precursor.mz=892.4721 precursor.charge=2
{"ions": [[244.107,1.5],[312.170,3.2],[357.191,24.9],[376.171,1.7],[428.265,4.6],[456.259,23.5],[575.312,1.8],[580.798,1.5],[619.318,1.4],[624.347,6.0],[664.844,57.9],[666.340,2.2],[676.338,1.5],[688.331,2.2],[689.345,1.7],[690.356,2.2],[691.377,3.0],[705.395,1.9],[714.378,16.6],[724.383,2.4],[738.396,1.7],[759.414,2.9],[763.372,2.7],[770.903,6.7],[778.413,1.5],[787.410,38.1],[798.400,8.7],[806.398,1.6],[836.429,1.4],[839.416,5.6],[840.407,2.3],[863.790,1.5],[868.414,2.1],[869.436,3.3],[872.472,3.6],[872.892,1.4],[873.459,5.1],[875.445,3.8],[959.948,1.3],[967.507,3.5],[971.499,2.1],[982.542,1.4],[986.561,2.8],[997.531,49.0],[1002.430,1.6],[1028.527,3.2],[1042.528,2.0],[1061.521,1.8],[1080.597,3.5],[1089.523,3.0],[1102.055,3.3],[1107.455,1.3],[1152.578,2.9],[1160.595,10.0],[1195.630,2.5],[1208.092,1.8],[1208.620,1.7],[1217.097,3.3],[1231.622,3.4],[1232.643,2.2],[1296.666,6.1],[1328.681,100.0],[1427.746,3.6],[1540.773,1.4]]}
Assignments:
244.107 b2
357.191 b3
428.265 a4
456.259 b4
580.798 y10++
624.347 b6
664.844 y12++
714.378 y13++
759.414 a7
787.410 b7
1160.595 y10
1231.622 y11
1328.681 y12
1427.746 y13
Call: GWIVPAYPLPADLTDR (confidence 90%)
Chemical formula: C84H126N20O23
Observed mass: 1782.930 Da
Residues whose order the peaks leave open: G1-W2, P8-R16

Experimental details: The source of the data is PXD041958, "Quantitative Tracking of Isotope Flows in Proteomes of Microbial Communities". Sample details: organism: acid mine drainage microbial community; material: biofilm; time: time point 0; setting: laboratory bioreactor, 40 °C, aerobic. The proteins underwent trypsin digestion. These are CID spectra acquired on LTQ Orbitrap Velos.